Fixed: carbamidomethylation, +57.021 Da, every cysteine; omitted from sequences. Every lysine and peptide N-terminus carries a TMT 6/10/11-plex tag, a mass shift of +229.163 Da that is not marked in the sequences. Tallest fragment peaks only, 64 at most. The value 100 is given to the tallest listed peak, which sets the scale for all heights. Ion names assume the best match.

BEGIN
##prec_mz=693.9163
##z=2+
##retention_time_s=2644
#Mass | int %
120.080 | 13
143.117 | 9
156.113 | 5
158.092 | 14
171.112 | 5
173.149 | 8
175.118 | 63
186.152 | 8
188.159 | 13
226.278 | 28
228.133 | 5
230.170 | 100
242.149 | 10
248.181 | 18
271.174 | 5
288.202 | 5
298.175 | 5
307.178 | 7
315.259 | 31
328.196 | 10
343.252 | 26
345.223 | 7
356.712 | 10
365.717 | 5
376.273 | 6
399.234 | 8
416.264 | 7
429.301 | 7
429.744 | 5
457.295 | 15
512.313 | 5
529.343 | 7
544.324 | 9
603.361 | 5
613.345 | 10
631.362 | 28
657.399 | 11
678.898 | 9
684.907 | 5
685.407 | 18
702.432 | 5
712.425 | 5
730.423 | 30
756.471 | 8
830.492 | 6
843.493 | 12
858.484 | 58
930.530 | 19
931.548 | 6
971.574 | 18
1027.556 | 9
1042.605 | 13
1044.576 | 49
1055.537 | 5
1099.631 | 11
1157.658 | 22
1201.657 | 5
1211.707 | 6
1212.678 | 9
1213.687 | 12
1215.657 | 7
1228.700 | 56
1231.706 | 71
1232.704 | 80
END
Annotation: 175.12 = y1; 288.20 = y2; 345.22 = y3; 416.26 = y4; 529.34 = y5; 657.40 = y6; 756.47 = y7; 843.49 = y8; 930.53 = y9; 1044.58 = y10; 343.25 = b1; 457.30 = b2; 544.32 = b3; 631.36 = b4; 730.42 = b5; 858.48 = b6; 971.57 = b7; 1042.61 = b8; 1099.63 = b9; 158.09 = y1-NH3; 271.17 = y2-NH3; 328.20 = y3-NH3; 399.23 = y4-NH3; 512.31 = y5-NH3; 1027.56 = y10-NH3; 613.35 = b4-H2O; 712.43 = b5-H2O; 315.26 = a1; 429.30 = a2; 603.36 = a4; 702.43 = a5; 830.49 = a6; 684.91 = precursor-H2O(2+); 685.41 = precursor-NH3(2+); 143.12 = int. GL-CO; 171.11 = int. GL; 228.13 = int. VQ; 242.15 = int. QL; 230.17 = tag ion
Interpretation: LNSSVQLAGLR, almost certain
PTMs: only the fixed ones
Calculated monoisotopic mass: 1385.8194 Da
Bond coverage: 10 of 10
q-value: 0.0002
Measured neutral mass: 1385.818 Da
Residues the ladder does not order: none

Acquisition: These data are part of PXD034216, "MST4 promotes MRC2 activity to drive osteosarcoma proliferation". The sample analysed here came from Homo sapiens. Enzymatic digestion was performed using trypsin. Spectra were acquired by HCD fragmentation; the instrument was Orbitrap Fusion.